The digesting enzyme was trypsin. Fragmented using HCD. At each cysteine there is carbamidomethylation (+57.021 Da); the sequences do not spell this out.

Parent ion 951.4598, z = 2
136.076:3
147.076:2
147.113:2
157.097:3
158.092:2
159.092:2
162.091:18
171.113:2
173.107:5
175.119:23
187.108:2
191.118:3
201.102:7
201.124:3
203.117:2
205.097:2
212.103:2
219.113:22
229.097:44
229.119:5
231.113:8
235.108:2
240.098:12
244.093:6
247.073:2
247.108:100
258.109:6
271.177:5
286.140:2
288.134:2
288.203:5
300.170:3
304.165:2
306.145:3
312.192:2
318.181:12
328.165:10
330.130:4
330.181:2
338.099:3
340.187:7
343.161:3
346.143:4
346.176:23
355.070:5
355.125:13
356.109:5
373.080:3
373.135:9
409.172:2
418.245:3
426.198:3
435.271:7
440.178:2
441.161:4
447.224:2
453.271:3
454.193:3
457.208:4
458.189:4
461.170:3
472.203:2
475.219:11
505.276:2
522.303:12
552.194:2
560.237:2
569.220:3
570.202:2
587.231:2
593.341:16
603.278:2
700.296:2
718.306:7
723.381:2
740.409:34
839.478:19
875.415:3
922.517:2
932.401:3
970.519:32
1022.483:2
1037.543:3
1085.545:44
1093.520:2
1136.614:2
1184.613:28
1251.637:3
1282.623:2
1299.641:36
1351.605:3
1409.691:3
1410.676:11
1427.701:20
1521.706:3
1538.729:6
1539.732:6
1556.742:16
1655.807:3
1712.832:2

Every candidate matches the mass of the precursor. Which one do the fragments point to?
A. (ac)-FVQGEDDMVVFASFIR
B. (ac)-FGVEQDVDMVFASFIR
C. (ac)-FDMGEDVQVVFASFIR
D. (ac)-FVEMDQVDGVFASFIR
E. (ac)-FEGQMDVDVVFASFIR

Option: B; peptide: (ac)-FGVEQDVDMVFASFIR. Matched b and y ions per candidate: 12 for A, 21 for B, 8 for C, 8 for D and 8 for E.

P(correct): 99%
Annotated peaks: internal GV at 157.097; y1-17 at 158.092; a1 at 162.091; y1 at 175.119; internal VE-28 at 201.124; a2 at 219.113; b2-18 at 229.097; internal VE at 229.119; internal SF at 235.108; internal EQ-18 at 240.098; internal QD at 244.093; internal DM at 247.073; b2 at 247.108; internal EQ at 258.109; y2-17 at 271.177; internal GVE at 286.140; internal FAS-18 at 288.134; y2 at 288.203; internal FAS at 306.145; a3 at 318.181; b3-18 at 328.165; internal DVD at 330.130; internal QDV at 343.161; internal VDM at 346.143; b3 at 346.176; internal EQD-18 at 355.125; internal EQD at 373.135; y3-17 at 418.245; y3 at 435.271; a4 at 447.224; b4-18 at 457.208; internal QDVD at 458.189; internal DVDM at 461.170; internal VEQD at 472.203; b4 at 475.219; y4-17 at 505.276; y4 at 522.303; y5 at 593.341; b5 at 603.278; b6-18 at 700.296; b6 at 718.306; y6-17 at 723.381; y6 at 740.409; y7 at 839.478; b8 at 932.401; y8 at 970.519; y9 at 1085.545; y10 at 1184.613; y11-17 at 1282.623; y11 at 1299.641; y12-18 at 1409.691; y12-17 at 1410.676; y12 at 1427.701; y13-18 at 1538.729; y13-18+i at 1539.732; y13 at 1556.742; y14 at 1655.807; y15 at 1712.832